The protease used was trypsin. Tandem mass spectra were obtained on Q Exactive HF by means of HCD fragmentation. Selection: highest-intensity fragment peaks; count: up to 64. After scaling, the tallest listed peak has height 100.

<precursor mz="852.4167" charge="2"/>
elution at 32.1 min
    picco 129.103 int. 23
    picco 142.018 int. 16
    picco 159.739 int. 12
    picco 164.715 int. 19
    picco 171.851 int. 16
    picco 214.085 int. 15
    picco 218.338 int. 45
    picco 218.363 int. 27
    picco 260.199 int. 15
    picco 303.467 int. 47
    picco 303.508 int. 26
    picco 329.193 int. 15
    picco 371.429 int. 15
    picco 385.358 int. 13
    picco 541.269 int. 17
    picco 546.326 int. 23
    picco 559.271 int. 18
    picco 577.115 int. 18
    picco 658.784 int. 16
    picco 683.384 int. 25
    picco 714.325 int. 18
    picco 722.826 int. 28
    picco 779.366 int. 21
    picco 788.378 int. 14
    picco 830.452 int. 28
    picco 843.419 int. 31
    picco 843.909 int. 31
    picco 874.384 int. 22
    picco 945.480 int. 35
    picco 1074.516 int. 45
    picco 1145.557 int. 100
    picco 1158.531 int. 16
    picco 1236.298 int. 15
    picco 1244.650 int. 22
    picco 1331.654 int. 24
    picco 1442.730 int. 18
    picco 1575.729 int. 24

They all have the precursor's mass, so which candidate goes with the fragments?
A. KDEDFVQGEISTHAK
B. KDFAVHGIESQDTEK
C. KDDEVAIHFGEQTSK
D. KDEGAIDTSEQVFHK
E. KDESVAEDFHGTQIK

E, which is KDESVAEDFHGTQIK.

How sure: almost certain, 99%
Annotated peaks: 260.20 = y2; 546.33 = y5; 683.38 = y6; 830.45 = y7; 945.48 = y8; 1074.52 = y9; 1145.56 = y10; 1244.65 = y11; 1331.65 = y12; 1575.73 = y14; 788.38 = y14++; 559.27 = b5; 874.38 = b8; 658.78 = b12++; 722.83 = b13++; 779.37 = b14++; 129.10 = y1-H2O; 541.27 = b5-H2O; 843.42 = parent-H2O++; 843.91 = parent-NH3++